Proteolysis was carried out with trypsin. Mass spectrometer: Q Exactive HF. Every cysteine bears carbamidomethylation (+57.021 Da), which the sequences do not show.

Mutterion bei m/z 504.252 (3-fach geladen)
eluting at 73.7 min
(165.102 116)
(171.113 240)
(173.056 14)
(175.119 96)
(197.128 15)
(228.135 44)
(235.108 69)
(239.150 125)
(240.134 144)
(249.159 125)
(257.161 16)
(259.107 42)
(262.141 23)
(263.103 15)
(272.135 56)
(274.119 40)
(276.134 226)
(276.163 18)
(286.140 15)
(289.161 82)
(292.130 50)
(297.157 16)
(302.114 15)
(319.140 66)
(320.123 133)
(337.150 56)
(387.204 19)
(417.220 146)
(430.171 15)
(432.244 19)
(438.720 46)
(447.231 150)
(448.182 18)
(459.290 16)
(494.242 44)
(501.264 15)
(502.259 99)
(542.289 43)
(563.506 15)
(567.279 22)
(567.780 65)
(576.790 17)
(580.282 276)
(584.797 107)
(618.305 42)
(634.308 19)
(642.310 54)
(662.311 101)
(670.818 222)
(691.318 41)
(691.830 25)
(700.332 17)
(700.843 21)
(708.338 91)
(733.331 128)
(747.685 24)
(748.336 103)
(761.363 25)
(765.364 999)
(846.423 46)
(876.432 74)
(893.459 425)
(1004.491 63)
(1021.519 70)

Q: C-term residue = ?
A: Arginine [R].

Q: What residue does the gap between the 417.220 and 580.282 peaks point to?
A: Delta = 163.062; match: tyrosine (Y) (residue mass 163.063).

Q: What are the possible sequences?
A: GLGDFQKGQYQNR (secure, 99%)

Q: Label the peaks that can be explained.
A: b2 (171.113), int GD (173.056), y1 (175.119), b3 (228.135), int DF-CO (235.108), int QK (257.161), int DF (263.103), y2-NH3 (272.135), int FQ (276.134), int LGD (286.140), y2 (289.161), int QY (292.130), int GDF (320.123), y3 (417.220), y7-NH3²⁺ (438.720), y7²⁺ (447.231), int GDFQ (448.182), y4 (580.282), y9²⁺ (584.797), y10²⁺ (642.310), y11-NH3²⁺ (662.311), y11²⁺ (670.818), y5-NH3 (691.318), y5 (708.338), y6-NH3 (748.336), y6 (765.364), y7-NH3 (876.432), y7 (893.459), y8-NH3 (1004.491), y8 (1021.519)

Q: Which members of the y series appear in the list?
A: y1, y2, y3, y4, y5, y6, y7, y8, y9, y10 and y11.

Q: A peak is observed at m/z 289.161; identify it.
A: It is y2 at m/z 289.161: the last 2 residues (NR), charge 1+.